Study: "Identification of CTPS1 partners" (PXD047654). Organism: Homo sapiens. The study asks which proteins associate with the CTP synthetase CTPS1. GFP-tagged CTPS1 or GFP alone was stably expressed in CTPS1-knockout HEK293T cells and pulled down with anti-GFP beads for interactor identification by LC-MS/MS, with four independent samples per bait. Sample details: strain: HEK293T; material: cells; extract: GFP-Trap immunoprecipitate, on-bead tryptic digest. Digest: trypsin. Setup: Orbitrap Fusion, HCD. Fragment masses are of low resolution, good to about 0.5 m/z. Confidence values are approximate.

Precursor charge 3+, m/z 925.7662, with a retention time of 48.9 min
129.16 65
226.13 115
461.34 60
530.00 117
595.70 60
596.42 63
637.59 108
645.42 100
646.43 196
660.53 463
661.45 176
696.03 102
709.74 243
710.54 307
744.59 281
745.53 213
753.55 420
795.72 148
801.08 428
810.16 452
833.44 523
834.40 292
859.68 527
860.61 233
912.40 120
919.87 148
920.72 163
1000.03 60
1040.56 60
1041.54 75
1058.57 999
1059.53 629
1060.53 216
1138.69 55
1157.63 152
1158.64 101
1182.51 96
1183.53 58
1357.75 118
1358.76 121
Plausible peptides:
1. RENFC(gsh)NIHVSLVPQPSSTGEQK | 0.35
Assigned peaks: 461.34 y(4); 833.44 y(8); 1058.57 y(10); 530.00 y(10)++; 1157.63 y(11); 1357.75 y(13); 1182.51 b(7); 660.53 b(8)++; 753.55 b(10)++; 810.16 b(11)++; 859.68 b(12)++; 1040.56 y(10)-H2O; 744.59 b(10)-H2O++; 801.08 b(11)-H2O++; 709.74 b(9)++ or b(16)+++; 919.87 parent-H2O+++; 834.40 y(8) 13C; 1059.53 y(10) 13C; 1158.64 y(11) 13C; 1183.53 b(7) 13C; 1358.76 y(13) 13C